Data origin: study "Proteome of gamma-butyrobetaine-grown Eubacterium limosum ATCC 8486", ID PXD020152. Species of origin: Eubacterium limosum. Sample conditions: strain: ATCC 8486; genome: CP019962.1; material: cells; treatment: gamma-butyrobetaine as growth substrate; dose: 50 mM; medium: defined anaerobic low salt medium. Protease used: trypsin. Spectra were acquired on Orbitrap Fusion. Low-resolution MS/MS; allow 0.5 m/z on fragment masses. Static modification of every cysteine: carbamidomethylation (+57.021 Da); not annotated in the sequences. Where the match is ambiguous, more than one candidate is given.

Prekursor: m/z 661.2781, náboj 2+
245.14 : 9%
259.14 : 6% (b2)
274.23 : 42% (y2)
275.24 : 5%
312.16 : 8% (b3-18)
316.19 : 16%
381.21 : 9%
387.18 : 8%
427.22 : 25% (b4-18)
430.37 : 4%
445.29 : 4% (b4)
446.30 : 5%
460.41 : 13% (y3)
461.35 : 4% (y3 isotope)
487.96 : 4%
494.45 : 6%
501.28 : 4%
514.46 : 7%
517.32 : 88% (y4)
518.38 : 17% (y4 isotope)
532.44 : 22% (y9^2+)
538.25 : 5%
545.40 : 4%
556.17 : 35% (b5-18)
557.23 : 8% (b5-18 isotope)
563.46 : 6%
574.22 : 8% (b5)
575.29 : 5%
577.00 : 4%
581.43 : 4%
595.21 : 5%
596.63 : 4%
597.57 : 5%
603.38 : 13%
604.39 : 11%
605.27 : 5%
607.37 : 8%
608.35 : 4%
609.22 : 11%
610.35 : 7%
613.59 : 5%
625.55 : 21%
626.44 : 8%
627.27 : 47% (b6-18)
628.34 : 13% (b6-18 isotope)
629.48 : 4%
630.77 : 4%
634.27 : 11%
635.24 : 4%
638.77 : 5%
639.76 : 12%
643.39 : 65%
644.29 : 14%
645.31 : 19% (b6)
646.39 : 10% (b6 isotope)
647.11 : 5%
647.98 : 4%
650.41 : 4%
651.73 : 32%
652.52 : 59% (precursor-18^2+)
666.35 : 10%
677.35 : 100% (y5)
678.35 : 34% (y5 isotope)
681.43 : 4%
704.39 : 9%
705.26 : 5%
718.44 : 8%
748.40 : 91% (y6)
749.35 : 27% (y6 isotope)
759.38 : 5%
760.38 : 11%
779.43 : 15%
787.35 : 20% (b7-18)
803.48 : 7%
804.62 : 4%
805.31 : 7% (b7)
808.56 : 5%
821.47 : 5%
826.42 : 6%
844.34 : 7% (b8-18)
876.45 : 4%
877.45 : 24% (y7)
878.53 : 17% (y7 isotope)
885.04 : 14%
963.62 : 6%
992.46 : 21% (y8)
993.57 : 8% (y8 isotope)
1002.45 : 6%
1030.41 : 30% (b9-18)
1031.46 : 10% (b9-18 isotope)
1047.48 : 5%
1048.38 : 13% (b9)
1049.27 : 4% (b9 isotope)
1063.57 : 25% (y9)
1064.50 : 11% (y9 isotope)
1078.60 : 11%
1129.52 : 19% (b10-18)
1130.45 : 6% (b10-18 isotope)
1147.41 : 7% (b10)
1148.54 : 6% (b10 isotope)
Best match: EEADEACGWVR
Probability: 99%
Modifications: only the fixed ones
Precursor error: +0.9 ppm
Share of listed intensity explained: 64%
Bond coverage: 9 of 10
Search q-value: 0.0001
Residues the ladder does not order: none